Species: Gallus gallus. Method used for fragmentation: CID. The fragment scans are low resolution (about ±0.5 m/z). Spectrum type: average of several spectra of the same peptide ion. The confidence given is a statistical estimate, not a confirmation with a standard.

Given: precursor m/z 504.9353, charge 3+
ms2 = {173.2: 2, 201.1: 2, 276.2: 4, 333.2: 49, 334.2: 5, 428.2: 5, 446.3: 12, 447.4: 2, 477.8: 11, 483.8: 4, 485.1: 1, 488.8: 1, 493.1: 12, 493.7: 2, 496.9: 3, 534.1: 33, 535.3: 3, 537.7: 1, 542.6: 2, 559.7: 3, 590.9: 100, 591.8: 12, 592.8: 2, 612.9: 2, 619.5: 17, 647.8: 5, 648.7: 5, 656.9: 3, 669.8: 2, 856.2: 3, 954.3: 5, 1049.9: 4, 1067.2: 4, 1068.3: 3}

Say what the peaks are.
y2 at 276.2, y3 at 333.2, y4 at 446.3, y8++ at 477.8, b8++ at 483.8, b9++ at 534.1, b10++ at 590.9, b11++ at 619.5, b12++ at 669.8, y4 isotope at 447.4

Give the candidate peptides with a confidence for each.
NITVMMYITIGTR (very high)

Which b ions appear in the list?
b8, b9, b10, b11 and b12.

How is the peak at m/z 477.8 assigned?
m/z 477.8 is due to y8++, that is, the last 8 residues (MYITIGTR), charge 2+.